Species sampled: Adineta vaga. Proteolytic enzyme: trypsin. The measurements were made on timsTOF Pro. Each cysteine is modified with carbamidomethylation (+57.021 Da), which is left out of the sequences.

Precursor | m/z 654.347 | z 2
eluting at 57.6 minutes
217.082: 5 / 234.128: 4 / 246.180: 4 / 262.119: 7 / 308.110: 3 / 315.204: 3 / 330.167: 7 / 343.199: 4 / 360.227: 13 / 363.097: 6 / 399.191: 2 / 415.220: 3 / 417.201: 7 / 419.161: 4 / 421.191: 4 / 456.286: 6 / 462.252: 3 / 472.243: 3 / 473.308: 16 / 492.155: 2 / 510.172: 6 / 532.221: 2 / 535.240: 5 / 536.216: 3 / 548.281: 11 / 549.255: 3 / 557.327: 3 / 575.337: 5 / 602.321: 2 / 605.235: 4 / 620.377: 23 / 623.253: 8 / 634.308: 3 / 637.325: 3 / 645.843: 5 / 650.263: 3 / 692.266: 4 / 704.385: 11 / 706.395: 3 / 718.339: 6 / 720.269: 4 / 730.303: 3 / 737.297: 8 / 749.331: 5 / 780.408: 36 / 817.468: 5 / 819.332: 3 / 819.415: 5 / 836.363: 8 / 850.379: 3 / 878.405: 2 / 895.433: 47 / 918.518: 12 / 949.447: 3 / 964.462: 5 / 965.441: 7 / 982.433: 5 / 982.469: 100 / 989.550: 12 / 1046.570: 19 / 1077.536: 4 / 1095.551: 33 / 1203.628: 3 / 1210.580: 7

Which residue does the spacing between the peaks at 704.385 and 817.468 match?
The observed gap, 113.083, agrees with the residue mass of leucine or isoleucine (L/I), 113.084.

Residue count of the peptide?
12 residues long.

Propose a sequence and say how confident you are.
NFGATLEIVTDK (confident, 99%)

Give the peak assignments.
234.128 a2 | 262.119 b2 | 462.252 y4 | 557.327 y5-H2O | 575.337 y5 | 645.843 precursor-NH3++ | 704.385 y6 | 817.468 y7 | 918.518 y8 | 989.550 y9 | 1046.570 b10